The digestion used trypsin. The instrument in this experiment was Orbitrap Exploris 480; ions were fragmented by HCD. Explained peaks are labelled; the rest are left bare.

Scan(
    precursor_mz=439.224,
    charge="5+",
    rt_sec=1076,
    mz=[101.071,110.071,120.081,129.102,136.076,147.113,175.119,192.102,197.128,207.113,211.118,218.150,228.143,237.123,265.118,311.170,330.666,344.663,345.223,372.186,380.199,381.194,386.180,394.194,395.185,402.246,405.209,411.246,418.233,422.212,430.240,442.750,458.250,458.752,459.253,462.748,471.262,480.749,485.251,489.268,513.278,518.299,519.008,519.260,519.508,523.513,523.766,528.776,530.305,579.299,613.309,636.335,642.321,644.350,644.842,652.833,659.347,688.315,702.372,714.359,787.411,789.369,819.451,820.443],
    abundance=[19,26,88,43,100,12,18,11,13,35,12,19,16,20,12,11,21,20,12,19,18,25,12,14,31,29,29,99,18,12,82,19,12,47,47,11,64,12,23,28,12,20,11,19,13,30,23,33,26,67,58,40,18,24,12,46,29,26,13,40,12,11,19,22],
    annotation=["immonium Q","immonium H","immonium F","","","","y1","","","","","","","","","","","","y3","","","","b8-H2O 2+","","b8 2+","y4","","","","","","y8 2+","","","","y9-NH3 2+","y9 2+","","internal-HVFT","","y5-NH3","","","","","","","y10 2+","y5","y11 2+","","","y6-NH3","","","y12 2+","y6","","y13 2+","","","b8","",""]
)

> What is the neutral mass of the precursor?
Taking the proton mass 1.00728 off the m/z and then multiplying by 5 gives 2191.084 Da.

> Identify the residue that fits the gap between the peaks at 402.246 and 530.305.
The separation is 128.059, consistent with glutamine (Q) at residue mass 128.059.

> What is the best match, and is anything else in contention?
TGDAHLGHVFTDGPKEQGGLR [99%]

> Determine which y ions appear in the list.
y1, y3, y4, y5, y6, y8, y9, y10, y11, y12 and y13.

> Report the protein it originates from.
Multifunctional fusion protein (msrB, B2UQK3), residues 315 to 335.

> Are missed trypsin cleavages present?
1 missed: after K15.